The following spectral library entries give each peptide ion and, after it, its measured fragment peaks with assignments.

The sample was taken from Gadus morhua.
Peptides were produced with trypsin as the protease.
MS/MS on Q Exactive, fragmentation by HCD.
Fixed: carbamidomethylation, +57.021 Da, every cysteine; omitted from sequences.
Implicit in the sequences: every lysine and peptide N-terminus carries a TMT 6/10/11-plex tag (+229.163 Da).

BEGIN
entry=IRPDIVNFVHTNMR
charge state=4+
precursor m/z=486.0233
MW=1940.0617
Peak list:
110.072 ... 676 (Imm-H); 112.087 ... 33 (Imm-R-NH3); 116.071 ... 15; 120.081 ... 715 (Imm-F); 125.223 ... 28; 125.241 ... 30; 125.244 ... 20; 125.262 ... 20;
125.281 ... 46; 125.301 ... 28; 136.076 ... 30; 155.118 ... 19; 158.092 ... 52 (y1-NH3+); 159.092 ... 17; 174.069 ... 15; 175.119 ... 178 (y1+);
195.088 ... 16; 197.595 ... 21; 197.607 ... 17; 197.611 ... 16; 200.139 ... 67; 213.087 ... 30 (PD internal); 214.118 ... 30 (VN internal); 216.098 ... 48 (TN internal);
230.170 ... 159 (tag ion); 234.124 ... 32; 237.134 ... 15 (VH internal); 239.114 ... 59 (HT internal); 248.181 ... 218; 250.181 ... 30 (b2++); 289.133 ... 54 (y2-NH3+); 291.120 ... 15;
306.159 ... 41 (y2+); 315.259 ... 22 (a1+); 320.229 ... 54; 320.652 ... 117 (y5-H2O++); 329.658 ... 69 (y5++); 343.254 ... 43 (b1+); 353.157 ... 15 (HTN internal); 355.719 ... 17;
356.221 ... 472 (b4++); 376.275 ... 71; 386.149 ... 16; 403.176 ... 40 (y3-NH3+); 412.763 ... 132 (b5++); 414.291 ... 20; 420.202 ... 95 (y3+); 429.284 ... 36;
448.300 ... 69; 461.806 ... 22; 462.297 ... 173 (b6++); 477.224 ... 31; 481.519 ... 20 (parent-H2O++++); 481.771 ... 23 (parent-NH3++++); 482.329 ... 56 (b2-NH3+); 484.197 ... 24 (HTNM internal);
489.359 ... 23; 496.807 ... 23; 497.326 ... 22; 501.049 ... 26; 503.239 ... 31 (y4-H2O+); 504.223 ... 25 (y4-NH3+); 505.321 ... 193; 510.805 ... 36 (b7-NH3++);
518.817 ... 27; 519.319 ... 1000 (b7++); 521.250 ... 441 (y4+); 531.234 ... 50; 534.352 ... 44; 547.340 ... 31; 570.340 ... 24; 578.856 ... 314;
590.895 ... 28; 592.853 ... 211 (b8++); 606.345 ... 19; 614.282 ... 19; 620.389 ... 26; 623.272 ... 23; 628.388 ... 23; 640.298 ... 96 (y5-H2O+);
641.282 ... 35 (y5-NH3+); 642.387 ... 43 (b9++); 658.309 ... 458 (y5+); 691.426 ... 40; 694.409 ... 88 (b4-NH3+); 711.435 ... 69 (b4+); 719.429 ... 17; 757.378 ... 55 (y6+);
807.492 ... 32 (b5-NH3+); 824.520 ... 31 (b5+); 906.561 ... 17 (b6-NH3+); 923.587 ... 40 (b6+); 1009.636 ... 34 (a7+); 1018.489 ... 18 (y8+); 1037.631 ... 203 (b7+); 1156.704 ... 69 (a8+);
1184.698 ... 29 (b8+); 1185.700 ... 30 (b8+ isotope); 1333.397 ... 15; 2004.257 ... 18
END
Match probability: 99%

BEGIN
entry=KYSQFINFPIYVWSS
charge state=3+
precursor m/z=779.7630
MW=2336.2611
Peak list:
110.072 ... 40; 119.049 ... 21; 120.081 ... 246 (Imm-F); 125.220 ... 26; 125.237 ... 20; 125.239 ... 46; 125.248 ... 16; 125.258 ... 16;
125.276 ... 30; 125.279 ... 26; 125.297 ... 31; 132.081 ... 77; 136.076 ... 334 (Imm-Y); 159.092 ... 551 (Imm-W); 169.097 ... 19; 170.060 ... 22;
175.071 ... 20 (y2-H2O+); 175.119 ... 26; 183.149 ... 148 (PI-CO internal); 187.087 ... 25; 193.082 ... 27 (y2+); 211.144 ... 122 (PI internal); 228.134 ... 24 (IN internal); 229.097 ... 17;
230.170 ... 149 (tag ion); 234.124 ... 24 (NF-CO internal); 235.144 ... 48 (YV-CO internal); 245.128 ... 24 (FP internal); 246.124 ... 26 (WS-CO internal); 248.181 ... 134; 257.092 ... 41; 258.160 ... 22 (VW-CO internal);
262.119 ... 18 (NF internal); 263.139 ... 22 (YV internal); 272.172 ... 15; 274.119 ... 67 (WS internal); 286.155 ... 42 (VW internal); 334.140 ... 18; 343.139 ... 18; 343.254 ... 21;
344.124 ... 15; 346.212 ... 17; 359.171 ... 20 (NFP internal); 361.150 ... 16 (y3-H2O+); 362.135 ... 40; 374.207 ... 84 (PIY internal); 376.276 ... 83; 379.161 ... 32 (y3+);
463.308 ... 23; 469.297 ... 24; 480.314 ... 19; 483.295 ... 106 (b4++); 489.359 ... 16; 496.289 ... 27; 496.621 ... 36; 500.881 ... 16;
501.033 ... 25; 542.832 ... 74; 550.340 ... 21; 556.328 ... 22; 556.829 ... 268 (b5++); 562.355 ... 19; 587.429 ... 26 (b1+); 599.373 ... 46;
601.386 ... 20; 612.869 ... 19; 613.371 ... 223 (b6++); 656.395 ... 40; 669.891 ... 43; 670.393 ... 1000 (b7++); 716.071 ... 27; 721.419 ... 33;
722.439 ... 25; 729.930 ... 208; 735.415 ... 43 (b8-NH3++); 743.425 ... 31; 743.927 ... 885 (b8++); 752.418 ... 21; 755.392 ... 25; 763.430 ... 17;
769.943 ... 30; 792.454 ... 78 (b9++); 826.487 ... 16; 834.998 ... 30; 840.482 ... 40 (b10-NH3++); 848.995 ... 183 (b10++); 917.032 ... 28; 930.526 ... 16 (b11++);
965.583 ... 36 (b4+); 978.484 ... 17; 982.520 ... 24; 1084.657 ... 27 (a5+); 1112.651 ... 63 (b5+); 1129.584 ... 15; 1182.655 ... 15; 1225.735 ... 53 (b6+);
1339.778 ... 103 (b7+); 1458.850 ... 31 (a8+); 1486.846 ... 71 (b8+); 2004.132 ... 22
END
Match probability: 99%

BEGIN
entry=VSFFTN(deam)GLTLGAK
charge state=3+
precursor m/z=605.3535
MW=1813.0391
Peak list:
110.072 ... 38; 120.081 ... 170 (Imm-F); 125.210 ... 15; 125.220 ... 29; 125.228 ... 22; 125.238 ... 50; 125.247 ... 14; 125.250 ... 10;
125.259 ... 12; 125.277 ... 42; 125.279 ... 11; 125.297 ... 37; 125.305 ... 11; 125.316 ... 16; 136.076 ... 12; 143.118 ... 26 (GL-CO internal);
145.061 ... 24; 152.107 ... 13; 169.133 ... 18; 171.113 ... 30 (GL internal); 175.119 ... 17; 176.160 ... 14; 187.144 ... 147 (LT-CO internal); 197.128 ... 37 (LT-H2O internal);
215.139 ... 62 (LT internal); 217.082 ... 18 (TN(deam) internal); 230.170 ... 218 (tag ion); 240.134 ... 29; 248.181 ... 50; 251.139 ... 10; 254.150 ... 19 (GLT-H2O internal); 256.093 ... 20 (TN(deam)G-H2O internal);
258.145 ... 14; 272.160 ... 29 (GLT internal); 274.103 ... 16 (TN(deam)G internal); 301.243 ... 42 (a1+); 323.171 ... 18; 329.238 ... 89 (b1+); 341.182 ... 32; 343.254 ... 12;
348.192 ... 12; 351.166 ... 11; 359.192 ... 11; 369.177 ... 30; 376.275 ... 267 (y1+); 377.239 ... 14; 387.187 ... 26 (TN(deam)GL internal); 397.226 ... 19;
406.230 ... 16; 416.270 ... 131 (b2+); 431.737 ... 20; 433.297 ... 16; 447.312 ... 205 (y2+); 452.214 ... 21; 454.739 ... 12; 469.252 ... 18;
470.224 ... 11; 483.250 ... 23; 486.323 ... 14 (y3-H2O+); 489.361 ... 15; 501.036 ... 29; 501.198 ... 12; 503.331 ... 22; 504.334 ... 1000 (y3+);
516.789 ... 12; 535.344 ... 71 (a3+); 545.328 ... 35 (b3-H2O+); 561.326 ... 16; 563.339 ... 304 (b3+); 577.354 ... 10; 581.812 ... 13; 587.828 ... 13;
588.321 ... 12; 599.321 ... 11; 617.418 ... 254 (y4+); 632.861 ... 11; 674.410 ... 15; 682.412 ... 68 (a4+); 705.413 ... 19; 710.407 ... 305 (b4+);
718.466 ... 133 (y5+); 767.428 ... 30; 783.460 ... 33 (a5+); 788.453 ... 18; 793.444 ... 61 (b5-H2O+); 811.455 ... 169 (b5+); 845.473 ... 22; 926.482 ... 122 (b6+);
937.495 ... 12; 939.476 ... 11; 955.508 ... 53 (a7+); 965.493 ... 47 (b7-H2O+); 983.503 ... 234 (b7+); 1050.581 ... 11; 1068.594 ... 24 (a8+); 1096.586 ... 41 (b8+);
1162.613 ... 11; 1179.624 ... 63 (b9-H2O+); 1333.445 ... 15; 1741.595 ... 13
END
Match probability: 99%

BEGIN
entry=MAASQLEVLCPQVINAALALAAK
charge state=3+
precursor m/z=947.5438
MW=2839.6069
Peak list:
110.071 ... 235; 115.087 ... 91; 120.081 ... 417; 125.187 ... 89; 125.206 ... 103; 125.216 ... 128; 125.223 ... 89; 125.225 ... 254;
125.227 ... 94; 125.234 ... 203; 125.237 ... 137; 125.241 ... 128; 125.243 ... 256; 125.246 ... 347; 125.248 ... 111; 125.253 ... 158;
125.256 ... 126; 125.264 ... 239; 125.267 ... 91; 125.273 ... 108; 125.275 ... 107; 125.280 ... 144; 125.282 ... 250; 125.285 ... 337;
125.287 ... 138; 125.292 ... 123; 125.302 ... 366; 125.304 ... 117; 125.312 ... 102; 125.322 ... 204; 125.324 ... 88; 125.342 ... 105;
133.043 ... 149 (Imm-C(cam)); 136.075 ... 218; 159.091 ... 121; 175.119 ... 113; 183.149 ... 107; 188.159 ... 84; 197.128 ... 93; 211.144 ... 100;
226.118 ... 756; 228.134 ... 104; 230.170 ... 1000 (tag ion); 243.133 ... 123; 248.180 ... 623; 257.124 ... 89 (NAA internal); 297.192 ... 108; 299.171 ... 101 (INA internal);
325.186 ... 525 (PQV internal); 339.202 ... 99; 343.253 ... 134; 350.686 ... 131; 361.210 ... 103 (b1+); 376.275 ... 956 (y1+); 386.148 ... 197 (CPQ internal); 416.233 ... 199;
433.296 ... 314; 447.312 ... 909 (y2+); 456.337 ... 108; 480.754 ... 399; 485.217 ... 149 (CPQV internal); 489.359 ... 102; 500.910 ... 180; 501.059 ... 352;
501.219 ... 164; 503.284 ... 206 (b3+); 518.349 ... 875 (y3+); 530.289 ... 265; 548.323 ... 243; 584.395 ... 116; 586.829 ... 129; 590.316 ... 154 (b4+);
616.369 ... 91; 623.351 ... 180 (PQVINA internal); 631.433 ... 585 (y4+); 632.380 ... 138; 661.406 ... 121; 688.454 ... 111; 702.470 ... 650 (y5+); 718.375 ... 712 (b5+);
815.554 ... 445 (y6+); 829.434 ... 103; 831.457 ... 345 (b6+); 886.590 ... 298 (y7+); 932.503 ... 108 (a7+); 957.628 ... 146 (y8+); 960.500 ... 923 (b7+); 978.015 ... 156;
1059.568 ... 819 (b8+); 1071.671 ... 249 (y9+); 1161.073 ... 110; 1172.652 ... 631 (b9+); 1184.757 ... 170 (y10+); 1304.683 ... 162 (a10+); 1332.683 ... 547 (b10+); 1333.373 ... 160;
1508.924 ... 90 (y13+); 1509.934 ... 110 (y13+ isotope); 1741.623 ... 136; 2004.306 ... 206
END
Match probability: 99%